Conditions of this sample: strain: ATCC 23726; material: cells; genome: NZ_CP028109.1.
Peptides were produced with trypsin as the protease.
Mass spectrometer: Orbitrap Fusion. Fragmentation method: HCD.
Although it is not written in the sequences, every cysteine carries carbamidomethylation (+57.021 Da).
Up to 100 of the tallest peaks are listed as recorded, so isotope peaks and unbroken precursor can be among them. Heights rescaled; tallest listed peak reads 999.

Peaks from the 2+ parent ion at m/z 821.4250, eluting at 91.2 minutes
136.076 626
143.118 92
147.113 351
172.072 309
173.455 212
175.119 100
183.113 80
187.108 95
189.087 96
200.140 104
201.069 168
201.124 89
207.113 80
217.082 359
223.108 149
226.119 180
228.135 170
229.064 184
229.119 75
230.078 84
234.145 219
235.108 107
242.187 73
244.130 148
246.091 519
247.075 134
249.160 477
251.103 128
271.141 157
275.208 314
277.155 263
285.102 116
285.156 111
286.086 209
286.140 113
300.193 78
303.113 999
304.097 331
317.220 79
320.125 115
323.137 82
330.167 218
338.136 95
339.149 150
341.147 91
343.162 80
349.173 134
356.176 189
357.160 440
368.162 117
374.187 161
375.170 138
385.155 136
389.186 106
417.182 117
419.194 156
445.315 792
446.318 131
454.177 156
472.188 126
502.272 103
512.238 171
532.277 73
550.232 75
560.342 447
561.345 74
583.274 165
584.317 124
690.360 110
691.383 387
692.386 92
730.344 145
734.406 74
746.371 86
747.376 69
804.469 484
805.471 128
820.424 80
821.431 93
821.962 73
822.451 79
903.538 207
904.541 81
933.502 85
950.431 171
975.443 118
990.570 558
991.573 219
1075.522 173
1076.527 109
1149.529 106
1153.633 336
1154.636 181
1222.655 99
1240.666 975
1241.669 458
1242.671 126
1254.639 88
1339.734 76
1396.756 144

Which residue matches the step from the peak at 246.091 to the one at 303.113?
Difference 57.022, in line with glycine (G) (residue mass 57.021).

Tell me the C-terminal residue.
Lysine, symbol K.

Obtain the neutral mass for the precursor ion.
It comes to 1640.835 Da, via (m/z − 1.00728) × 2.

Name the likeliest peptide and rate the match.
MNGVSYSVLMN(deam)GLKK
Assignment confidence: very strong

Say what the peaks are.
147.11,y1+
275.21,y2+
445.32,y4+
560.34,y5+
691.38,y6+
804.47,y7+
903.54,y8+
990.57,y9+
1153.63,y10+
1240.67,y11+
1339.73,y12+
1396.76,y13+
246.09,b2+
303.11,b3+
1222.66,y11-H2O+
229.06,b2-NH3+
285.10,b3-H2O+
286.09,b3-NH3+
385.16,b4-NH3+
472.19,b5-NH3+
172.07,internal NG
187.11,internal VS
223.11,internal SY-CO
226.12,internal GVS-H2O
242.19,internal LK
244.13,internal GVS
247.08,internal MN(deam)
251.10,internal SY
271.14,internal NGV
286.14,internal N(deam)GL
300.19,internal SVL
304.10,internal MN(deam)G
320.13,internal SYS-H2O
338.14,internal SYS
417.18,internal LMN(deam)G
136.08,Y immonium
446.32,y4+ M+1
561.35,y5+ M+1
692.39,y6+ M+1
805.47,y7+ M+1
904.54,y8+ M+1
991.57,y9+ M+1
1154.64,y10+ M+1
1241.67,y11+ M+1
1242.67,y11+ M+2

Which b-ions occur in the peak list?
b2 and b3.